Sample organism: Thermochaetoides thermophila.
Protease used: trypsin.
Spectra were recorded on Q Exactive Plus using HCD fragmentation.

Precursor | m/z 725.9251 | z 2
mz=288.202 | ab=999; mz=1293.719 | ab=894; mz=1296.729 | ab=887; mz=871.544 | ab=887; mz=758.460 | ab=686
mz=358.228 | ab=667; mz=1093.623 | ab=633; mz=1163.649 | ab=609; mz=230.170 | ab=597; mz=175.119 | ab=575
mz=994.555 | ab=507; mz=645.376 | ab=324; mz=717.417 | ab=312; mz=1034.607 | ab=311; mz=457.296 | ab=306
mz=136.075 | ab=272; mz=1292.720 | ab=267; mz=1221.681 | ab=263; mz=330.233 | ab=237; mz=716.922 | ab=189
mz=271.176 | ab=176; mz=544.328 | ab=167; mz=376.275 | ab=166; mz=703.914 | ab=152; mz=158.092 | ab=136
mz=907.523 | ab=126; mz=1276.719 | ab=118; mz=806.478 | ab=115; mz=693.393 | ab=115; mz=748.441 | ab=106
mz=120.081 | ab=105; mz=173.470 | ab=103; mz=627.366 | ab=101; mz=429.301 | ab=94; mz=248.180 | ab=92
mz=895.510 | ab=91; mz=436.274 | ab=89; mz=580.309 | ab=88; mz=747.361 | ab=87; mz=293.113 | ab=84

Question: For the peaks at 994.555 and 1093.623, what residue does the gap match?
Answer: The gap equals 99.068 and corresponds to valine (V), which has a residue mass of 99.068.

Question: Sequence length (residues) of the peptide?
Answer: The peptide is 10 residues long.

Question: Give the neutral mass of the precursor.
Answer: 1449.836 Da = 2 × (m/z − 1.00728).

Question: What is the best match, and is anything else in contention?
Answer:
* (+229.16)-QVSTLLYELR (99%)

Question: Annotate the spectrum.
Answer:
288.202	y2
871.544	b6
758.460	b5
358.228	b1
1093.623	y9
1163.649	b8
230.170	intact tag
175.119	y1
994.555	y8
645.376	b4
717.417	p-NH3++
1034.607	b7
457.296	b2
136.075	immonium Y
330.233	a1
716.922	p-H2O++
271.176	y2-NH3
544.328	b3
158.092	y1-NH3
907.523	y7
806.478	y6
693.393	y5
627.366	b4-H2O
429.301	a2
580.309	y4
293.113	YE internal

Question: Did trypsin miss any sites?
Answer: No missed sites.

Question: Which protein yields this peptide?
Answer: acetyl-CoA C-acyltransferase (CTHT_0042470, G0SAJ1, Chaetomium thermophilum), residues 384 to 393.

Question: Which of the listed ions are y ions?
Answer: y1, y2, y4, y5, y6, y7, y8 and y9.